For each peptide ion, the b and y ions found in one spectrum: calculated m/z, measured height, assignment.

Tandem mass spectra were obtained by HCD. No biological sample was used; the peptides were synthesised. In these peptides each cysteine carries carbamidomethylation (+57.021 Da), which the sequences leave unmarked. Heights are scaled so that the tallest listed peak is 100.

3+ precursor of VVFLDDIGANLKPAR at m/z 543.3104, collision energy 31
175.119 = 8% "y1"
199.144 = 34% "b2"
343.209 = 27% "y3"
346.213 = 9% "b3"
413.748 = 10% "y8^2"
470.290 = 15% "y9^2"
471.304 = 7% "y4"
527.804 = 12% "y10^2"
585.317 = 61% "y11^2"
641.859 = 50% "y12^2"
698.431 = 10% "y6"
715.394 = 100% "y13^2"
764.928 = 6% "y14^2"
769.468 = 4% "y7"
826.489 = 38% "y8"
939.573 = 4% "y9"
1054.600 = 5% "y10"
1169.627 = 7% "y11"

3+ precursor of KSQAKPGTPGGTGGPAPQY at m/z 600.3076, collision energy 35
182.081 = 40% "y1"
216.134 = 4% "b2"
310.140 = 18% "y2"
344.193 = 3% "b3"
399.727 = 1% "b8^2"
407.193 = 100% "y3"
415.230 = 10% "b4"
448.253 = 1% "b9^2"
476.764 = 1% "b10^2"
478.230 = 1% "y4"
505.275 = 2% "b11^2"
543.325 = 17% "b5"
555.799 = 2% "b12^2"
584.309 = 6% "b13^2"
612.820 = 69% "b14^2"
640.378 = 2% "b6"
661.347 = 14% "b15^2"
696.865 = 57% "b16^2"
745.392 = 2% "b17^2"
792.394 = 2% "y17^2"
798.447 = 8% "b8"
809.421 = 4% "b18^2"
895.500 = 1% "b9"
952.521 = 1% "b10"
1110.590 = 1% "b12"
1167.612 = 1% "b13"
1224.633 = 5% "b14"

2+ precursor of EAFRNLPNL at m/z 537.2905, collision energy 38
132.102 = 28% "y1"
201.087 = 10% "b2"
246.145 = 19% "y2"
343.198 = 51% "y3"
414.722 = 3% "b7^2"
504.257 = 34% "b4"
618.299 = 100% "b5"
726.426 = 9% "y6"
731.383 = 85% "b6"
873.494 = 20% "y7"
942.479 = 32% "b8"

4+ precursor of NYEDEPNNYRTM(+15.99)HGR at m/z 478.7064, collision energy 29
175.119 = 6% "y1"
232.140 = 2% "y2"
278.114 = 14% "b2"
369.199 = 6% "y3"
387.195 = 13% "y6^2"
407.156 = 7% "b3"
421.200 = 74% "y10^3"
468.727 = 29% "y7^2"
516.235 = 3% "y4"
525.749 = 38% "y8^2"
582.770 = 37% "y9^2"
631.296 = 100% "y10^2"
695.818 = 14% "y11^2"
753.331 = 13% "y12^2"
817.852 = 3% "y13^2"

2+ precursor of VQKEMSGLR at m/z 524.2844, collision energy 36
175.119 = 36% "y1"
228.134 = 23% "b2"
410.721 = 12% "y7^2"
432.257 = 11% "y4"
563.297 = 52% "y5"
692.340 = 66% "y6"
820.435 = 100% "y7"

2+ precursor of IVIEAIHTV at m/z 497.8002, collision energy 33
110.071 = 32% "H immonium"
118.086 = 1% "y1"
213.160 = 97% "b2"
219.134 = 9% "y2"
326.244 = 3% "b3"
356.193 = 100% "y3"
391.724 = 3% "y7^2"
455.286 = 1% "b4"
469.277 = 11% "y4"
526.324 = 4% "b5"
540.314 = 31% "y5"
669.357 = 45% "y6"
782.441 = 68% "y7"
881.509 = 13% "y8"

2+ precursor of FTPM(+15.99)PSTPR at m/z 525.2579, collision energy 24
249.123 = 8% "b2"
272.172 = 1% "y2"
279.156 = 1% "y5^2"
346.176 = 1% "b3"
352.673 = 1% "y6^2"
401.200 = 100% "y7^2"
451.724 = 2% "y8^2"
493.212 = 1% "b4"
557.304 = 17% "y5"
704.340 = 2% "y6"
801.392 = 19% "y7"
902.440 = 1% "y8"

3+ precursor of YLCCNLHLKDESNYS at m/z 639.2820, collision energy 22
106.050 = 5% "y1"
269.113 = 18% "y2"
277.155 = 32% "b2"
437.185 = 7% "b3"
470.188 = 1% "y4"
481.205 = 2% "b7^2"
546.751 = 1% "y9^2"
597.216 = 1% "b4"
601.794 = 1% "b9^2"
659.308 = 1% "b10^2"
660.315 = 1% "y11^2"
711.259 = 1% "b5"
723.829 = 4% "b11^2"
740.330 = 11% "y12^2"
767.345 = 8% "b12^2"
820.346 = 100% "y13^2"
824.366 = 47% "b13^2"
842.353 = 4% "y7"
876.888 = 22% "y14^2"
905.898 = 11% "b14^2"
955.437 = 3% "y8"
961.402 = 1% "b7"
1074.486 = 2% "b8"
1092.496 = 2% "y9"
1317.608 = 1% "b10"

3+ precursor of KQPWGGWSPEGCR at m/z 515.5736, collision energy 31
175.119 = 4% "y1"
257.161 = 5% "b2"
309.637 = 74% "y5^2"
335.150 = 1% "y2"
353.153 = 12% "y6^2"
354.214 = 1% "b3"
392.171 = 26% "y3"
420.711 = 1% "b7^2"
464.227 = 2% "b8^2"
521.214 = 25% "y4"
540.293 = 3% "b4"
597.314 = 2% "b5"
618.266 = 100% "y5"
644.780 = 2% "y11^2"
654.336 = 11% "b6"
705.298 = 22% "y6"
840.415 = 9% "b7"
891.378 = 1% "y7"
927.447 = 8% "b8"
948.399 = 1% "y8"
1005.421 = 3% "y9"
1191.500 = 1% "y10"

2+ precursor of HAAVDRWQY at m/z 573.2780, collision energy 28
182.081 = 3% "y1"
209.103 = 100% "b2"
280.140 = 13% "b3"
310.140 = 2% "y2"
325.672 = 1% "b6^2"
379.209 = 8% "b4"
418.712 = 2% "b7^2"
482.741 = 32% "b8^2"
494.236 = 5% "b5"
496.219 = 1% "y3"
650.337 = 2% "b6"
652.320 = 8% "y4"
767.347 = 11% "y5"
836.416 = 2% "b7"
866.416 = 18% "y6"
937.453 = 87% "y7"
964.475 = 1% "b8"
1008.490 = 54% "y8"